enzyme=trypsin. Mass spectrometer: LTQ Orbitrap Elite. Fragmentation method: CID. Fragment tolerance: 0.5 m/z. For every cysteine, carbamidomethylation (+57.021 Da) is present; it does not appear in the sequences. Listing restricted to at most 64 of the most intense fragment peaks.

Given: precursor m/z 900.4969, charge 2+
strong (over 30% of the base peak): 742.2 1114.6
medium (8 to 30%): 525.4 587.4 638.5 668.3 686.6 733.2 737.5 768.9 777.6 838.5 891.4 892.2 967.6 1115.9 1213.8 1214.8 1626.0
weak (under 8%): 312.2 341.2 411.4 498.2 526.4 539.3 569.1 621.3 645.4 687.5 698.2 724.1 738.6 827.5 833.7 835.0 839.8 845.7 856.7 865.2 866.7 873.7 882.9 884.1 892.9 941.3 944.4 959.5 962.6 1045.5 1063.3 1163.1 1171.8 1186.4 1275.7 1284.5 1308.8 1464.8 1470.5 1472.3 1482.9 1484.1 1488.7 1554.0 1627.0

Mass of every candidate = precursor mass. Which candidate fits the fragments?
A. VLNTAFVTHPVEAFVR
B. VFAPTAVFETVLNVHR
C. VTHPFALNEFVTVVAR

VFAPTAVFETVLNVHR, labeled B. Ion matches (b and y): 5 for A, 22 for B and 2 for C.

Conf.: 99%
Fragment matches: y2 at 312.2 | y3 at 411.4 | b5-18 at 498.2 | y4 at 525.4 | y4 isotope at 526.4 | b6 at 587.4 | y5 at 638.5 | b7-18 at 668.3 | b7 at 686.6 | b7 isotope at 687.5 | y13-18^2 at 733.2 | y6 at 737.5 | y6 isotope at 738.6 | y13^2 at 742.2 | y14^2 at 777.6 | b8 at 833.7 | y7 at 838.5 | prec-18^2 at 891.4 | b9 at 962.6 | y8 at 967.6 | b10-18 at 1045.5 | y9 at 1114.6 | y10 at 1213.8 | y10 isotope at 1214.8 | b12 at 1275.7 | y13-18 at 1464.8 | y13 at 1482.9 | y14 at 1554.0 | b15 at 1626.0 | b15 isotope at 1627.0